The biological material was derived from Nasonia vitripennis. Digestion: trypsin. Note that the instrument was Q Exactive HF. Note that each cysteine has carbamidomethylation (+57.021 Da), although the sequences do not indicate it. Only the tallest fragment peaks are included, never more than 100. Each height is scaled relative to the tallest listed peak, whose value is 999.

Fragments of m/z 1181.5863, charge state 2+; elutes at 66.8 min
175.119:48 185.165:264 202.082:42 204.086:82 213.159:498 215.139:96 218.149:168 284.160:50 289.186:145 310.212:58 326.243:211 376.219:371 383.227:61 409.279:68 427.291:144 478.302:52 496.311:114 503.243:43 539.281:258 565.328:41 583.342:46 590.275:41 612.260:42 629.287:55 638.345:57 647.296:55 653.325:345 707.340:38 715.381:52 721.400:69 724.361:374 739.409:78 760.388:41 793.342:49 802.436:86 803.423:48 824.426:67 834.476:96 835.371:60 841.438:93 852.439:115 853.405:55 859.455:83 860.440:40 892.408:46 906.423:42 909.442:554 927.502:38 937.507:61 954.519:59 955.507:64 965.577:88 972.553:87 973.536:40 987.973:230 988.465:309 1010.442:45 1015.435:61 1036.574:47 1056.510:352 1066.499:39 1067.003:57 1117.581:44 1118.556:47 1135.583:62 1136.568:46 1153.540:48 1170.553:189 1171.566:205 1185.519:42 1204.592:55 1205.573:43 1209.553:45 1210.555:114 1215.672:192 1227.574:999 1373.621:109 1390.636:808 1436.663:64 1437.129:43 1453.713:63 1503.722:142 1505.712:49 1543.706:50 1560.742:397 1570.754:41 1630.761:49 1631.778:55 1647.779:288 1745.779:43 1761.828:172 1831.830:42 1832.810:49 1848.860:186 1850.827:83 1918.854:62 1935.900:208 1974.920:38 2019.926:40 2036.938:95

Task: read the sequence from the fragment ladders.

Precursor m/z 1181.5863 at 2+ works out to 2361.158 Da neutral mass.

Series: y; read from: C-terminus; start: water plus a proton (19.018):
y2 218.149: +199.131 = maybe A + K; order not shown
y3 289.186: +71.037 = A
y4 376.219: +87.033 = S
y5 539.281: +163.062 = Y
y6 653.325: +114.044 = N
y7 724.361: +71.036 = A
y9 909.442: +185.081 = maybe A + N, or G + Q; order not shown
y10 1056.510: +147.068 = F
y11 1170.553: +114.043 = N
y12 1227.574: +57.021 = G
y13 1390.636: +163.062 = Y
y14 1503.722: +113.086 = L/I
y15 1560.742: +57.020 = G
y16 1647.779: +87.037 = S
y17 1761.828: +114.049 = N
y18 1848.860: +87.032 = S
y20 2036.938: +188.078 = maybe G + M, or S + T; order not shown
From the end of the y ladder to the whole peptide (MH+): 325.23 = a stretch of undetermined residues

The b-ion series, read from the N-terminus, with a start of 1.007 (one proton):
b2 213.159: +212.152 = maybe L/I + V; order not shown
b3 326.243: +113.084 = L/I
b4 427.291: +101.048 = T
b(n) 802.436: +375.145 = a stretch of undetermined residues
b(n) 859.455: +57.019 = G

Joining the ladders at b 427.291 and y 1848.860: 87.02 = S

Reading, N- to C-terminus: [gap 212.152]LTSSNSGLYGNF[gap 185.081]ANYSA[gap 199.131] (unresolved stretches are given as masses). Any L could be I.

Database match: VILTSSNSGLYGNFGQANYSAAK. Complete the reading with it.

212.152 = VI (calculated 212.152)
185.081 = GQ (calculated 185.080)
199.131 = AK (calculated 199.132)
Peptide mass: 2361.160 Da (calculated).

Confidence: 99%
Labelled peaks: {"y12": 1227.574, "y13": 1390.636, "y9": 909.442, "b2": 213.159, "y15": 1560.742, "y7": 724.361, "y4": 376.219, "y10": 1056.510, "y6": 653.325, "y16": 1647.779, "a2": 185.165, "y5": 539.281, "b3": 326.243, "y11 13C": 1171.566, "y11": 1170.553, "y18": 1848.860, "y17": 1761.828, "y2": 218.149, "y3": 289.186, "b4": 427.291, "y14": 1503.722, "b5-H2O": 496.311, "y12-NH3": 1210.555, "y13-NH3": 1373.621, "int(LT)": 215.139, "y20": 2036.938, "b9-H2O": 841.438, "b8": 802.436, "b9": 859.455, "b4-H2O": 409.279, "b10-NH3": 955.507, "y19-NH3": 1918.854, "b10-H2O": 954.519, "y21-NH3^2": 1067.003, "y16-NH3 13C": 1631.778, "y15-NH3": 1543.706, "y16-NH3": 1630.761, "y9-NH3": 892.408, "b6-H2O": 583.342, "y12-H2O": 1209.553, "b11-H2O": 1117.581, "y18-NH3": 1831.830, "int(SN)": 202.082, "y21-H2O^2": 1066.499, "y7-NH3": 707.340}